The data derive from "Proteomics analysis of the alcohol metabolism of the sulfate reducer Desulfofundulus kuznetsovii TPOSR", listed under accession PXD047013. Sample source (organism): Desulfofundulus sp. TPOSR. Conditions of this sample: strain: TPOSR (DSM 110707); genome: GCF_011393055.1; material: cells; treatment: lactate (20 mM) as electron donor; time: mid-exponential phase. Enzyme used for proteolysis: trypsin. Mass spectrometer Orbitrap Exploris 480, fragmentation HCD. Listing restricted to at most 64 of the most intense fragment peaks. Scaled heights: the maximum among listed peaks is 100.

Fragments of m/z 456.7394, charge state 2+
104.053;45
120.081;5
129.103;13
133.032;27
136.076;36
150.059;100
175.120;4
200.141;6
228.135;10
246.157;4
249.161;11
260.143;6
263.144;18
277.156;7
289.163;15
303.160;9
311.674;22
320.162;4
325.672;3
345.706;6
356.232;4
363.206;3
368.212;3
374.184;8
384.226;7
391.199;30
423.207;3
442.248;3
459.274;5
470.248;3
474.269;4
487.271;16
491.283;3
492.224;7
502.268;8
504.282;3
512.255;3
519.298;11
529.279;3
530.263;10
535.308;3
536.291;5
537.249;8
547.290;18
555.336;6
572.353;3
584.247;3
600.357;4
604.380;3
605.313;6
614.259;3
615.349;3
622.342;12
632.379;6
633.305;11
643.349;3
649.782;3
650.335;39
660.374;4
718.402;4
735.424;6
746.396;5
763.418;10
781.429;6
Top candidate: MKNLYIM - firm, 98%
Formula: C41H69N9O10S2
Precursor error: +3.7 ppm
Bond coverage: 6 of 6
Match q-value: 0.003
Observed mass: 911.464 Da
Specificity: one end was not made by the enzyme
Stretches of unproven order: none
Interpreted peaks: 150.059 y1 | 263.144 y2 | 781.429 y6 | 260.143 b2 | 374.184 b3 | 487.271 b4 | 650.335 b5 | 325.672 b5(2+) | 763.418 b6 | 470.248 b4-NH3 | 633.305 b5-NH3 | 746.396 b6-NH3 | 459.274 a4 | 622.342 a5 | 735.424 a6 | 200.141 int. NL-CO | 228.135 int. NL | 249.161 int. LY-CO | 277.156 int. LY | 356.232 int. KNL | 391.199 int. NLY | 504.282 int. NLYI | 519.298 int. KNLY | 104.053 imm(M) | 136.076 imm(Y)